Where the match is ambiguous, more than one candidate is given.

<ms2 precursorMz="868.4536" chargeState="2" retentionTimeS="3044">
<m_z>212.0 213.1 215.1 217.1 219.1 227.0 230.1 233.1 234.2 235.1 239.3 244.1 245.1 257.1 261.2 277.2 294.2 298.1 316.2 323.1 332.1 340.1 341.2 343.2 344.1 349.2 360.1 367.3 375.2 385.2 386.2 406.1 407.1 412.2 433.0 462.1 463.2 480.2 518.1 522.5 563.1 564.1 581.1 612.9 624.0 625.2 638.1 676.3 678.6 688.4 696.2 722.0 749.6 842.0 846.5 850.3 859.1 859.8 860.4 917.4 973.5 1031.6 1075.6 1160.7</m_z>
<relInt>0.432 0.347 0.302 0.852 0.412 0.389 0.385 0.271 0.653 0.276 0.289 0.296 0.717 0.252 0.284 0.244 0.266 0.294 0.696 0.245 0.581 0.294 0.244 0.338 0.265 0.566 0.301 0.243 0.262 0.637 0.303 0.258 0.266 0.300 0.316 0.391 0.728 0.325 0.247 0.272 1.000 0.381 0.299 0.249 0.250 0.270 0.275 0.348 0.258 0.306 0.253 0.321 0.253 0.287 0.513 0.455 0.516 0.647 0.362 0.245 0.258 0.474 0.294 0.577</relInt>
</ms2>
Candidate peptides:
1) MLAM[Oxidation]LENAGLITLDSK (favoured, 75%)
2) M[Oxidation]LAMLENAGLITLDSK (outside chance, 20%)
Positional isomers that this scan does not fully resolve.
Species: Bacillus subtilis
Observed mass: 1734.893 Da
Peak annotations, taking the likeliest candidate: 563.1 (y5+), 217.1 (a2+), 463.2 (b4+), 245.1 (b2+), 316.2 (b3+), 234.2 (y2+), 859.8 (prec-H2O++), 1160.7 (y11+), 349.2 (y3+), 846.5 (y8+), 1031.6 (y10+), 462.1 (y4+), 227.0 (b2-H2O+), 564.1 (y5+ isotope), 676.3 (y6+), 298.1 (b3-H2O+), 917.4 (y9+)

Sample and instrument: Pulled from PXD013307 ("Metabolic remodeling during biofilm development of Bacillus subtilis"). Sample organism: Bacillus subtilis subsp. subtilis NCIB 3610 = ATCC 6051 = DSM 10. Conditions of this sample: strain: NCIB 3610; material: pellicle biofilm cells; time: 28 h. The protease used was trypsin. Note that fragmentation was by HCD. Expect fragment mass errors of up to 0.5 m/z.